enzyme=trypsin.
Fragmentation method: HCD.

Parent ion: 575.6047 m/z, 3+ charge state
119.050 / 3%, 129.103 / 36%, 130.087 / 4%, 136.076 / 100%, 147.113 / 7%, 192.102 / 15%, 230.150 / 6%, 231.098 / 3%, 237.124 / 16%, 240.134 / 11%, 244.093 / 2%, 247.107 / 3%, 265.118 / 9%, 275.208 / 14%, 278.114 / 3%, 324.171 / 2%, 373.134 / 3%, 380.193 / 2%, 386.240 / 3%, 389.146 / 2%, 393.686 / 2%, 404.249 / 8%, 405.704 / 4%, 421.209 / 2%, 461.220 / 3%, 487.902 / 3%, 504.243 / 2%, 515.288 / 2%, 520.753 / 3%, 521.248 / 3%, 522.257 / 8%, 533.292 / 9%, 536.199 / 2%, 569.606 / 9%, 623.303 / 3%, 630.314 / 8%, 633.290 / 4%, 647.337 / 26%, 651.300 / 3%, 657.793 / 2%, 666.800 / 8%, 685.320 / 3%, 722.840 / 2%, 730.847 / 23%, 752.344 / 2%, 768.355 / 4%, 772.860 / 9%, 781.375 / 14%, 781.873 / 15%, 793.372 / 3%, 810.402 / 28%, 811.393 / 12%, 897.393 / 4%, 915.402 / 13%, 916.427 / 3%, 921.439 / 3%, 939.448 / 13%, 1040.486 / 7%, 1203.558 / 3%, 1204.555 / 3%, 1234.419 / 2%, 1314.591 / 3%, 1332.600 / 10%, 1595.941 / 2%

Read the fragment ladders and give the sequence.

Precursor m/z = 575.6047, charge = 3+, neutral mass = 1723.792 Da.

y series, read from the C-terminus, starting from water plus a proton (19.018):
y1 147.113: +128.095 = K
y2 275.208: +128.095 = K
y3 404.249: +129.041 = E
y4 533.292: +129.043 = E
y5 647.337: +114.045 = N
y6 810.402: +163.065 = Y
y7 939.448: +129.046 = E
y8 1040.486: +101.038 = T
y9 1203.558: +163.072 = Y
y10 1332.600: +129.042 = E
Remaining mass between the last y ion and MH+: 392.20 = an unassigned stretch

b series, read from the N-terminus, starting from a proton (1.007):
b2 265.118: +264.111 = a gap that may be T + Y (this step gives no order)
b4 522.257: +257.139 = a gap that may be E + K, or R + T (this step gives no order)
b5 685.320: +163.063 = Y
b7 915.402: +230.082 = a gap that may be E + T (this step gives no order)

Between the cleavages of b 265.118 and y 1332.600, by the precursor mass: 128.09 = K

The steps fix [264.111 Da]KEYTEYNEEKK, where a mass stands for residues that they leave open.

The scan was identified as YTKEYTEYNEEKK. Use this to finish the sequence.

264.111 = YT (calculated 264.111)
Calculated mass 1723.794 Da; observed 1723.792 Da.

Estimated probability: 99%
Assigned peaks: 136.076 Imm-Y | 129.103 y1-18 | 810.402 y6 | 647.337 y5 | 730.847 y11^2 | 237.124 a2 | 781.873 y12^2 iso1 | 275.208 y2 | 781.375 y12^2 | 939.448 y7 | 915.402 b7 | 1332.600 y10 | 265.118 b2 | 533.292 y4 | 772.860 y12-17^2 | 569.606 p-18^3 | 666.800 y10^2 | 630.314 y5-17 | 404.249 y3 | 522.257 b4 | 1040.486 y8 | 147.113 y1 | 230.150 internal-TK | 768.355 b6-18 | 897.393 b7-18 | 405.704 y6^2 | 130.087 y1-17 | 1204.555 y9 iso1 | 685.320 b5 | 521.248 y12^3 | 386.240 y3-18 | 373.134 internal-NEE | 231.098 internal-TE | 1314.591 y10-18 | 520.753 y8^2 | 793.372 y6-17 | 1203.558 y9 | 461.220 y7-18^2 | 278.114 internal-YN | 247.107 b2-18 | 921.439 y7-18 | 657.793 y10-18^2 | 515.288 y4-18 | 504.243 b4-18 | 421.209 internal-KEY | 324.171 y5^2 | 244.093 internal-NE | 393.686 b6^2 | 536.199 internal-EYNE